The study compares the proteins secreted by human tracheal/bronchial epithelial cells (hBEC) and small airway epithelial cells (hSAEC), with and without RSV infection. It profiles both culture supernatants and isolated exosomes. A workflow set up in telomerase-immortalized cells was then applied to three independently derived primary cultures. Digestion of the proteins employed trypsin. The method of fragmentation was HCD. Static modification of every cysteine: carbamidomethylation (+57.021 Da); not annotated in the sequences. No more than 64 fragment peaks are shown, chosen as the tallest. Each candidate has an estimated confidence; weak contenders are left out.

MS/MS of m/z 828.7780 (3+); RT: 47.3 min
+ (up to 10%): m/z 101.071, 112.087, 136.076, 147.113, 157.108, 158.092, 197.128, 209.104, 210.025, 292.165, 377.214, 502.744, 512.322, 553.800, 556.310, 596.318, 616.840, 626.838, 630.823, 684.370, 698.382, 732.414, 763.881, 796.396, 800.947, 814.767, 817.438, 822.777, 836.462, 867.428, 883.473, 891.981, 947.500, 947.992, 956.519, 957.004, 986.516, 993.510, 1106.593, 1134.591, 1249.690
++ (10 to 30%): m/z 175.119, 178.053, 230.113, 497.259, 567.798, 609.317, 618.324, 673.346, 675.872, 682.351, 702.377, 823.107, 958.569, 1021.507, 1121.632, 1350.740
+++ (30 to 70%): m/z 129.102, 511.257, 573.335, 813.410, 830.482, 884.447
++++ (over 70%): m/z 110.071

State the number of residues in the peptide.
Peptide length = 21 residues.

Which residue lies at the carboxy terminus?
Arginine [R].

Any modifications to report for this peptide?
Nope.

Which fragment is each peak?
175.119 y1 +R
377.214 y3 +TT
573.335 y5 +PV
702.377 y6 +E
958.569 y8 +KK
1121.632 y9 +Y
1249.690 y10 +Q
1350.740 y11 +T
675.872 y11²⁺
732.414 y12²⁺ +L
800.947 y13²⁺ +H
836.462 y14²⁺ +A
512.322 b4
698.382 b6 +GE
813.410 b7 +D
884.447 b8 +A
1021.507 b9 +H
511.257 b9²⁺
1134.591 b10 +L
567.798 b10²⁺
618.324 b11²⁺ +T
682.351 b12²⁺ +Q
763.881 b13²⁺ +Y
891.981 b15²⁺ +KK
157.108 y1-H2O
158.092 y1-NH3
556.310 y5-NH3
684.370 y6-H2O
616.840 y10-NH3²⁺
867.428 b8-NH3
502.744 b9-NH3²⁺
609.317 b11-H2O²⁺
673.346 b12-H2O²⁺
883.473 b15-NH3²⁺
947.500 b16-H2O²⁺
947.992 b16-NH3²⁺
993.510 a9
1106.593 a10
822.777 prec-H2O³⁺
823.107 prec-NH3³⁺
197.128 PV internal
209.104 AH internal
230.113 TQ internal
292.165 YK internal
101.071 imm(Q)
110.071 imm(H)
112.087 imm(R-NH3)
136.076 imm(Y)

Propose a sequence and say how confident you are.
RLLEGEDAHLTQYKKEPVTTR (confident, 99%)

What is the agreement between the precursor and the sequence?
The calculated m/z equals 828.7784; accordingly, the error equals -0.4 ppm.